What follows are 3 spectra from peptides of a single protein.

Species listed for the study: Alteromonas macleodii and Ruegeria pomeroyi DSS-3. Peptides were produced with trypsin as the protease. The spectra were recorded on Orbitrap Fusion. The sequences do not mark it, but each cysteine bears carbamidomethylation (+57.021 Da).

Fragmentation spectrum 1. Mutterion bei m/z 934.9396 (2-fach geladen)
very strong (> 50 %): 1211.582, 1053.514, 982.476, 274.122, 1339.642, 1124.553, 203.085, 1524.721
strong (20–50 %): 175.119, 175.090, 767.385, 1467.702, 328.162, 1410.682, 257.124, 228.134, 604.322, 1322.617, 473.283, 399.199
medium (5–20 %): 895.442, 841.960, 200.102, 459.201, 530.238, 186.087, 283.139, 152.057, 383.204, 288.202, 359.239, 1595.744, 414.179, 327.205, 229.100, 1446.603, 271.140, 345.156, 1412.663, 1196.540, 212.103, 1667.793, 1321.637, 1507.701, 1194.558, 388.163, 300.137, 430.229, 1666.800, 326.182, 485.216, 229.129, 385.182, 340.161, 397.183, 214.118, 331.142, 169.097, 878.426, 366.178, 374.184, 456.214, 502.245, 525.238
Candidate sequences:
1) AMAAGGAQSAASQYMNALR, 99%
Fragment ions:
a2 175.090
y1 175.119
internal NA 186.087
internal AQ 200.102
b2 203.085
internal GAQ 257.124
b3 274.122
y2 288.202
internal MAAG 331.142
b4 345.156
y3 359.239
b6 459.201
y4 473.283
a7 502.245
b7 530.238
y5 604.322
y6 767.385
y7-NH3 878.426
y7 895.442
y8 982.476
y9 1053.514
y10 1124.553
y11-NH3 1194.558
y11 1211.582
y12-H2O 1321.637
y12-NH3 1322.617
y12 1339.642
y13 1410.682
y14 1467.702
y15-NH3 1507.701
y15 1524.721
y16 1595.744
y17 1666.800
y17+i 1667.793

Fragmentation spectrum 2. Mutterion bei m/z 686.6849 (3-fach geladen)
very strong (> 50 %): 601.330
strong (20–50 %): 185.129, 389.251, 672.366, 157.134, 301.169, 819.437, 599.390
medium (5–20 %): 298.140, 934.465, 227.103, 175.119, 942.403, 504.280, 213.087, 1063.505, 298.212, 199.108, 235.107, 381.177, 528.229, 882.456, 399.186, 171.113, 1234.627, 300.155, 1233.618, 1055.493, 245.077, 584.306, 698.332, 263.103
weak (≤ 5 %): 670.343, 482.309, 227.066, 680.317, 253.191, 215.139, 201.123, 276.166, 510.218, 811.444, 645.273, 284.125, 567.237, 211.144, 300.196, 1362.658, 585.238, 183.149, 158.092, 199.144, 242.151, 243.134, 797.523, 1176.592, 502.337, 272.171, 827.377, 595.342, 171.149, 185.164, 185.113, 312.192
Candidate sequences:
1) ALLPEATEGLEDFAPDLTR, 99%
Fragment ions:
a2 157.134
y1-NH3 158.092
internal GL 171.113
y1 175.119
internal LP-CO 183.149
b2 185.129
internal PE-CO 199.108
internal LP 211.144
internal PD 213.087
internal LT 215.139
internal ED-H2O 227.066
internal PE 227.103
internal DF-CO 235.107
internal LE 243.134
internal ED 245.077
internal DF 263.103
y2 276.166
internal APD 284.125
internal PEA 298.140
b3 298.212
internal EGL 300.155
y5^2 301.169
y3 389.251
internal PEAT 399.186
y4 504.280
internal PEATE 528.229
y5-NH3 584.306
b6 595.342
y5 601.330
y6 672.366
y7 819.437
b9 882.456
y8 934.465
y9 1063.505
y10 1176.592
y11 1233.618
y11+i 1234.627
y12 1362.658

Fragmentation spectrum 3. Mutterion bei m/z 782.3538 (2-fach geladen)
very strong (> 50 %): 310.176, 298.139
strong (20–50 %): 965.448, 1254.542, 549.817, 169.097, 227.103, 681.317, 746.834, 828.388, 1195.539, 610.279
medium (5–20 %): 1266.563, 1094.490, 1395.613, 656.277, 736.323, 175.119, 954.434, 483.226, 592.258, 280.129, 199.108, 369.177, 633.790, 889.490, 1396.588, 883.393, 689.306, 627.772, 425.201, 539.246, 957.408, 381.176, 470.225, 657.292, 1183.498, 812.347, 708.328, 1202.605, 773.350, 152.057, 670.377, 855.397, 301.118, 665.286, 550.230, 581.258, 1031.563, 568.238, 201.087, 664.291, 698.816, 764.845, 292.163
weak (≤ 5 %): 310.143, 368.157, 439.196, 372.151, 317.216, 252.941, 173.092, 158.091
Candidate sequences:
1) APEATEHFAANDYK, 99%
Fragment ions:
b2 169.097
internal AT 173.092
internal PE-CO 199.108
internal EA 201.087
internal PE 227.103
b3-H2O 280.129
y2-H2O 292.163
b3 298.139
y2 310.176
internal TEH 368.157
b4 369.177
internal AAND 372.151
y3 425.201
internal ATEH 439.196
b5 470.225
y8^2 483.226
y4 539.246
b6-H2O 581.258
y5 610.279
b12^2 627.772
y11^2 633.790
y6-NH3 664.291
internal PEATEH 665.286
y6 681.317
y12-H2O^2 689.306
a7 708.328
b7 736.323
y13^2 746.834
prec-H2O^2 773.350
y7 828.388
a8 855.397
b8 883.393
b9 954.434
y8 965.448
y9 1094.490
y10 1195.539
b12 1254.542
y11 1266.563
y12 1395.613

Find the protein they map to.
Hydrolase, alpha/beta fold family (SPO1258, Q5LU02, Ruegeria pomeroyi).

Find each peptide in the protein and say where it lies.
AMAAGGAQSAASQYMNALR (134-152), APEATEHFAANDYK (153-166), ALLPEATEGLEDFAPDLTR (248-266).

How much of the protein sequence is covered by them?
Residues covered: 52; residues in the protein: 299; coverage: 17%.